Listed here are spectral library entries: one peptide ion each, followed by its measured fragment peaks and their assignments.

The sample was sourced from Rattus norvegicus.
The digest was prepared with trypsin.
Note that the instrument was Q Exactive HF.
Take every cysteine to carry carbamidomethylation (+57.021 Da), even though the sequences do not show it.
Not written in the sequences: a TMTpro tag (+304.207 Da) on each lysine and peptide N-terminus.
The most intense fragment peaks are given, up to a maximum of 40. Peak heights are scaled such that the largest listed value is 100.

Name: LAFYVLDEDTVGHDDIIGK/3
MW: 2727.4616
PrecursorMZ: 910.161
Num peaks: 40
110.071 43 imm H
136.076 18 imm Y
230.171 14
305.215 13 whole tag
418.299 38 b1
425.142 17 int(GHDD)
451.320 23 y1
489.336 31 b2
508.342 100 y2
538.226 15
621.426 74 y3
636.405 53 b3
734.510 30 y4
799.468 87 b4
849.537 36 y5
898.536 96 b5
964.565 50 y6
1011.621 37 b6
1101.625 35 y7
1126.648 40 b7
1158.645 63 y8
1255.691 14 b8
1257.713 14 y9
1358.762 15 y10
1370.719 30 b9
1453.758 16 b10-H2O
1471.767 21 b10
1552.825 13 b11-H2O
1602.831 12 y12
1627.856 20 b12
1879.943 22 b14
1994.969 74 b15
2080.058 15 a16
2108.054 22 b16
2550.330 11
2555.336 11
2567.335 23
2572.350 54
2710.458 17
2728.473 88 parent
Reliability: very strong